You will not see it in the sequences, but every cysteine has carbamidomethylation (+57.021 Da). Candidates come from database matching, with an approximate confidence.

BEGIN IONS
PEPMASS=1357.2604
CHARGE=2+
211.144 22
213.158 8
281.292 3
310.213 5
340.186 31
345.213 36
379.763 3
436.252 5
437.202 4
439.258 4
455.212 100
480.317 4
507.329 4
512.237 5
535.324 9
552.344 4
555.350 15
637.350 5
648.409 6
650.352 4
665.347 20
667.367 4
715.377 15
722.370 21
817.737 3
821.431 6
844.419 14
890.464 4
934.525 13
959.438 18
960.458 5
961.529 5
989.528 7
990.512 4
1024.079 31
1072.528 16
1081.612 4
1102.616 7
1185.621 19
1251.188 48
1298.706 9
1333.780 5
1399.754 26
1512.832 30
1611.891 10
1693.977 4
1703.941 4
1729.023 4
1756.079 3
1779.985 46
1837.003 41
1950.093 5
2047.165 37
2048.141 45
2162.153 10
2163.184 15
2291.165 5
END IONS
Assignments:
345.21  y3
555.35  y5
715.38  y6
844.42  y7
959.44  y8
1072.53  y9
1185.62  y10
1298.71  y11
1399.75  y12
1512.83  y13
1611.89  y14
1779.99  y16
1837.00  y17
1950.09  y18
2047.17  y19
1024.08  y19++
2162.15  y20
1081.61  y20++
2291.17  y21
1251.19  y23++
213.16  b2
310.21  b3
552.34  b5
667.37  b6
934.53  b9
1102.62  b11
211.14  internal IP
340.19  internal PLE
436.25  internal PLGPA
455.21  internal PLED
535.32  internal PLGPAV
665.35  internal PLEDPL
960.46  y8 iso1
2048.14  y19 iso1
2163.18  y20 iso1
Match: VIPLEDPLGPAVITLLLDECPLPTK
Assignment confidence: very strong
Modifications: only the fixed ones; Calculated mass: 2712.5023 Da; Explained intensity: 86%; Organism: Homo sapiens; Order taken from the database: V1-I2, P10-A11, P21-L22, P23-K25

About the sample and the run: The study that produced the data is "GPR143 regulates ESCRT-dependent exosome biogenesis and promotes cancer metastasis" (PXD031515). The sample was obtained from Homo sapiens. Recorded on Q Exactive.